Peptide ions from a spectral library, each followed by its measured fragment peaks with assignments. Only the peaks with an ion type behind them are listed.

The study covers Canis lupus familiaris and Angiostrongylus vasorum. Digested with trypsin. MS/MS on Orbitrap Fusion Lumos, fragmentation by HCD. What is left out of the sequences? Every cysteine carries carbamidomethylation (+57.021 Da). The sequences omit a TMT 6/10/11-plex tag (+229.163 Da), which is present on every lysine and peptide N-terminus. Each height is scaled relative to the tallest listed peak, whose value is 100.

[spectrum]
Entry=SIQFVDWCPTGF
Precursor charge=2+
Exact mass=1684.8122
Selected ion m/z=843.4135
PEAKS
120.080 -> 18 [immonium F]
159.091 -> 54 [immonium W]
166.086 -> 22 [y1]
230.169 -> 71 [tag ion]
256.127 -> 14 [internal PTG]
317.201 -> 39 [b1]
324.155 -> 16 [y3]
359.137 -> 20 [internal CPT]
402.290 -> 24 [a2]
421.207 -> 57 [y4]
430.285 -> 35 [b2]
530.350 -> 14 [a3]
558.344 -> 81 [b3]
677.418 -> 33 [a4]
705.412 -> 61 [b4]
804.481 -> 32 [b5]
919.507 -> 100 [b6]
Certainty: 0.99